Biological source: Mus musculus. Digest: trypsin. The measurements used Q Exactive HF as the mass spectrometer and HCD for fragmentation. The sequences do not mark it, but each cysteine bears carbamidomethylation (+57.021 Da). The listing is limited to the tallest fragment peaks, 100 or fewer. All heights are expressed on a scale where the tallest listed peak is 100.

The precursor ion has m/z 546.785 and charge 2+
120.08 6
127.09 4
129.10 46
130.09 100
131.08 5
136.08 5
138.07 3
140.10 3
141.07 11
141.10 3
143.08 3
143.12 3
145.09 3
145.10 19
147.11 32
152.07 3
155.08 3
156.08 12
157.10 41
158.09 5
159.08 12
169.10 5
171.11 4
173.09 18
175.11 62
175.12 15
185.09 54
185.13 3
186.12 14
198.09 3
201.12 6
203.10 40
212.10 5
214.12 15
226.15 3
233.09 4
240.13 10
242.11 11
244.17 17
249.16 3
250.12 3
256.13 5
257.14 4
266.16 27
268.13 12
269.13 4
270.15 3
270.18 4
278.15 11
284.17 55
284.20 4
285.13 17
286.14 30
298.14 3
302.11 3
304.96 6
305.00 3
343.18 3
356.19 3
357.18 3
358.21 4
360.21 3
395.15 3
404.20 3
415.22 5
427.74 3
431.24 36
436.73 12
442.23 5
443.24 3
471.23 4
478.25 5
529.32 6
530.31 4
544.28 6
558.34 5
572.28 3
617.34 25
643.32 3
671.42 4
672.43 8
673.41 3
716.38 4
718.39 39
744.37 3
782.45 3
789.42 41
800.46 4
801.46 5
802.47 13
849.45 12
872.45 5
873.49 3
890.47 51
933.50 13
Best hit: TTTATSVFHK (firm)
Modified residues: none
Calculated monoisotopic mass: 1091.5611 Da
Share of listed intensity explained: 63%
From protein: Peroxisomal ATPase PEX1 (Pex1, Q5BL07)
Protein positions: 298-307
Species: Mus musculus
Stretches of unproven order: none
Peak assignments: 147.11 is y1, 284.17 is y2, 431.24 is y3, 530.31 is y4, 617.34 is y5, 718.39 is y6, 789.42 is y7, 890.47 is y8, 203.10 is b2, 129.10 is y1-H2O, 130.09 is y1-NH3, 266.16 is y2-H2O, 872.45 is y8-H2O, 436.73 is y8-H2O^2+, 185.09 is b2-H2O, 286.14 is b3-H2O, 357.18 is b4-H2O, 175.11 is a2, 145.10 is int(TA-CO), 155.08 is int(TA-H2O), 173.09 is int(TA), 257.14 is int(FH-CO), 285.13 is int(FH), 471.23 is int(SVFH), 120.08 is Imm-F